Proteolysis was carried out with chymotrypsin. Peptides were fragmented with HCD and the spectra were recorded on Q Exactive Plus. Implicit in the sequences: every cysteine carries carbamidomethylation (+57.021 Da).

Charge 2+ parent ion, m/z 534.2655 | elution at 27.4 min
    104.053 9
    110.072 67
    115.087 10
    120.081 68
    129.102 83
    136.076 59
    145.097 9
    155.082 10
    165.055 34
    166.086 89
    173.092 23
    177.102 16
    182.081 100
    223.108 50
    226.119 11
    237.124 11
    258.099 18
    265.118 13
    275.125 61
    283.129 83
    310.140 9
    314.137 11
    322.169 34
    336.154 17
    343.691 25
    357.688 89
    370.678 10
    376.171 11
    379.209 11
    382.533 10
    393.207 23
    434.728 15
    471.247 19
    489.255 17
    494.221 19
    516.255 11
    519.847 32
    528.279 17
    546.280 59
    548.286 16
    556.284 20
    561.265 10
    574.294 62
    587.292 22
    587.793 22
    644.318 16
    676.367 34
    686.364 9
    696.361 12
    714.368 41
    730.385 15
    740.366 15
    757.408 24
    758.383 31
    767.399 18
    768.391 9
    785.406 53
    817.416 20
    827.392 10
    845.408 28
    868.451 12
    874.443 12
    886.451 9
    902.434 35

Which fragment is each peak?
y1 182.08
b7++ 357.69
y2 283.13
imm. H 110.07
b2 275.13
imm. Y 136.08
b5 546.28
b8 785.41
b7 714.37
b6++ 322.17
a8 757.41
b8++ 393.21
int. AT 173.09
b4-H2O 471.25
b8-H2O 767.40
b4 489.26
y3-H2O 336.15
b9-H2O++ 434.73
y2-H2O 265.12
b7-H2O 696.36
b3 376.17
int. GPA 226.12
y6-H2O 561.27
int. GP 155.08
b9 886.45
int. AT-CO 145.10

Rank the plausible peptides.
HHTIGPAATY 99%
Probably mixed in: SRVSGSPSSGF (2+, m/z 534.26): y1 166.09, y2 223.11, y3 310.14, y5 494.22, b6 574.29, b8 758.38, b9 845.41, b10 902.43